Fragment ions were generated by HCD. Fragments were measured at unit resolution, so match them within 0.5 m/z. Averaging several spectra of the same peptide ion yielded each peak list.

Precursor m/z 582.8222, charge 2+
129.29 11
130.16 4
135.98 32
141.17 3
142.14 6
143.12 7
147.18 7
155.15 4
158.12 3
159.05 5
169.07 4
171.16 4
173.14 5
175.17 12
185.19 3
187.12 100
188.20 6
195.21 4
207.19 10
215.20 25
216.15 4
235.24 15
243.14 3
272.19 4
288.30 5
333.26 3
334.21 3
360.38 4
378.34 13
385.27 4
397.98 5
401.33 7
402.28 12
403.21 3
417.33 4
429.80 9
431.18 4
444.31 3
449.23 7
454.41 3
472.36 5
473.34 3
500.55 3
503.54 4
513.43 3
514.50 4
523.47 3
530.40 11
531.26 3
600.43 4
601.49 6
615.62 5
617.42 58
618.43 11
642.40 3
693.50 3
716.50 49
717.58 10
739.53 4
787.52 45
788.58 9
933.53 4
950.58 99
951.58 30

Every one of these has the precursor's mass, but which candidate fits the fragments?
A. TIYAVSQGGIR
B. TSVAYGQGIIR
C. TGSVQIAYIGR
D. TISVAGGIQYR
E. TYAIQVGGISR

It is A, TIYAVSQGGIR. Ion types: b and y; matched: 11 for A, 3 for B, 5 for C, 6 for D and 3 for E.

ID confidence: 99%
Labelled peaks: Y immonium 135.98; y1-NH3 158.12; y1 175.17; a2 187.12; b2 215.20; y2 288.30; b3-H2O 360.38; b3 378.34; y4 402.28; y4 isotope 403.21; b4 449.23; y5-NH3 513.43; y5 530.40; y5 isotope 531.26; y6-NH3 600.43; y6 617.42; y6 isotope 618.43; y7 716.50; y7 isotope 717.58; y8 787.52; y8 isotope 788.58; y9-NH3 933.53; y9 950.58; y9 isotope 951.58